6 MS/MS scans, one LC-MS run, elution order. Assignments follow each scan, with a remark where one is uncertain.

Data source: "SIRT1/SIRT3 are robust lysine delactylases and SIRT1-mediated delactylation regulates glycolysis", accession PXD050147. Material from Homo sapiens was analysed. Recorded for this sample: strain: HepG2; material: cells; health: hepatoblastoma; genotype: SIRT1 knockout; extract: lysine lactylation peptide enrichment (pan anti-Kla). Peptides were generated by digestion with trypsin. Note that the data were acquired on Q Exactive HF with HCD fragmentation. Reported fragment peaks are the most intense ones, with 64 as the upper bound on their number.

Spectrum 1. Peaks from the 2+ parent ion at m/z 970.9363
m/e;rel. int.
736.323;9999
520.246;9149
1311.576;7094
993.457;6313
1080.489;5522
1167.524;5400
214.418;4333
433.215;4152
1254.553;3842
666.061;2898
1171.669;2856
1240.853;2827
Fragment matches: 433.215 (y5), 520.246 (y6), 736.323 (y8), 993.457 (y10), 1080.489 (y11), 1167.524 (y12), 1254.553 (y13), 1311.576 (y14)
Likeliest peptide: LGGSGGSNGSSSGK(+72.02)TDSGGGSR
Probability: 0.40
Neutral mass: 1939.858 Da

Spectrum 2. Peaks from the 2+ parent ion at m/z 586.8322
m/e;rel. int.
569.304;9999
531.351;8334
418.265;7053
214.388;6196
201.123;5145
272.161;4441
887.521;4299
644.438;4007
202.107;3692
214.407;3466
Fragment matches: 272.161 (internal-AK(+72.02)), 418.265 (y3), 531.351 (y4), 644.438 (y5), 887.521 (y7)
Likeliest peptide: VGENEIIAK(+72.02)K
Probability: 0.35
Neutral mass: 1171.650 Da

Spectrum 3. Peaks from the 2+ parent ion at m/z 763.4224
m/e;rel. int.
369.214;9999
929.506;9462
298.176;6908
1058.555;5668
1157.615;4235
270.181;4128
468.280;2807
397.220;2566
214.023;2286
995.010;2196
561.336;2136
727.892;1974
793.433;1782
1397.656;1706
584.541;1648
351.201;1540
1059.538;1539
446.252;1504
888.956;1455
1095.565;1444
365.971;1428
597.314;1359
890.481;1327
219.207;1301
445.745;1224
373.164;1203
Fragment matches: 270.181 (internal-PK(+72.02)-28), 298.176 (internal-PK(+72.02)), 351.201 (b3-18), 369.214 (b3), 397.220 (b7^2+), 468.280 (b4), 561.336 (y5), 597.314 (b5), 727.892 (y13^2+), 793.433 (b7), 929.506 (y9), 1058.555 (y10), 1157.615 (y11)
Likeliest peptide: APK(+72.02)VEPVGDVVSTR
Probability: 0.40
Neutral mass: 1524.830 Da

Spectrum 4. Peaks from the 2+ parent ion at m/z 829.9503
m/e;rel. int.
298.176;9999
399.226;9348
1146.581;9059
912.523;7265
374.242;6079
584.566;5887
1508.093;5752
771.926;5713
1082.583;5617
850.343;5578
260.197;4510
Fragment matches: 260.197 (y2), 298.176 (internal-PK(+72.02)), 374.242 (y3), 399.226 (b3), 912.523 (y8), 1082.583 (y10-64), 1146.581 (y10)
Likeliest peptide: TPK(+72.02)ISM(+15.99)PDVNLNLK as its M+1 isotope
Probability: 0.40
Neutral mass: 1657.886 Da (M+1 peak)

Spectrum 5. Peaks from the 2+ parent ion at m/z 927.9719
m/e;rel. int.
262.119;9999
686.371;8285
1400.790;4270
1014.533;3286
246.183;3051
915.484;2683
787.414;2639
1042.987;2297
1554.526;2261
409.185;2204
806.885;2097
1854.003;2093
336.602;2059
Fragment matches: 246.183 (y2), 262.119 (b2), 409.185 (b3), 686.371 (y6), 787.414 (y7), 915.484 (y8), 1014.533 (y9)
Likeliest peptide: FNFSGSK(+72.02)VQTPEVDVK as its M+1 isotope
Probability: 0.40
Neutral mass: 1853.929 Da (M+1 peak)

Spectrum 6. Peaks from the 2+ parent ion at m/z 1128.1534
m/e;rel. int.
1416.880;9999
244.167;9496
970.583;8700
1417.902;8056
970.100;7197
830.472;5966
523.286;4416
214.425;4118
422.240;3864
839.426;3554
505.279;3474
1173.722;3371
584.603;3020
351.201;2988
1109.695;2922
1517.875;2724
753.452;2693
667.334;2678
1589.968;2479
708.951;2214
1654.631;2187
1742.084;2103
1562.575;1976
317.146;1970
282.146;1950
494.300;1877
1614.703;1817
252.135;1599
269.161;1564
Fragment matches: no assignments
Likeliest peptide: unassigned
Neutral mass: 2254.292 Da